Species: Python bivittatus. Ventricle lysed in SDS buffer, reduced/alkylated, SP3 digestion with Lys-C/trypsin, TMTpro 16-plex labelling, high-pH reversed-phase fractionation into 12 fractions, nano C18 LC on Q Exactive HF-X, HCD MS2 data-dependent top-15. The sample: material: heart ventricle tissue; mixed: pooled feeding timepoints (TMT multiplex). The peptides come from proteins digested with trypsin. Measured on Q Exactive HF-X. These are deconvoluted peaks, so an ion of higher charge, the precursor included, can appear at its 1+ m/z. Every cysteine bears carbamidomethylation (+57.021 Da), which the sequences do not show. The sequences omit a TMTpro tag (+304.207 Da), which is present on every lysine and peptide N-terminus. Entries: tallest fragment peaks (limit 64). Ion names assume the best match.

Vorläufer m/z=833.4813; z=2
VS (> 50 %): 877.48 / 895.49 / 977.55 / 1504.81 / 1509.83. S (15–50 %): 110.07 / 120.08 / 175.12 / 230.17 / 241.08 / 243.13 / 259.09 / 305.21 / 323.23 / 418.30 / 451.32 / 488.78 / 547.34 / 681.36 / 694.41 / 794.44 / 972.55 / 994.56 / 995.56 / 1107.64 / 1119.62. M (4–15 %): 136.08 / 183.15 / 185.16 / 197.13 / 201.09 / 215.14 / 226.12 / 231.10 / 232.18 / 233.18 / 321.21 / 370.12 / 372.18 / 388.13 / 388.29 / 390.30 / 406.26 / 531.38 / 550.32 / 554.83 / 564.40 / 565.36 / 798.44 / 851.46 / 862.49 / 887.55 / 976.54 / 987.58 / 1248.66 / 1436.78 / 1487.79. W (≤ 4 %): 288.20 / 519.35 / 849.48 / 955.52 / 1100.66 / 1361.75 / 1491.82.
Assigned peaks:
175.12: y1
972.55: y8
418.30: b1
120.08: F immonium
305.21: whole tag
547.34: b2
694.41: b3
1119.62: y9
1248.66: y10
136.08: Y immonium
390.30: a1
987.58: b6
1100.66: b7
955.52: y8-NH3
519.35: a2
Proposed peptides:
* LEFPPVLYLDR | 99%
PTMs: only the fixed ones
Molecular formula: C74[13C]7H125N15[15N]2O20
Precursor error: +1.1 ppm
Cleavages seen: 6 of 10
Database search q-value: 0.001
Source protein: Ubiquitin carboxyl-terminal hydrolase 25 (USP25, A0A9F3QU68)
Species: Python bivittatus
Precursor neutral mass: 1664.948 Da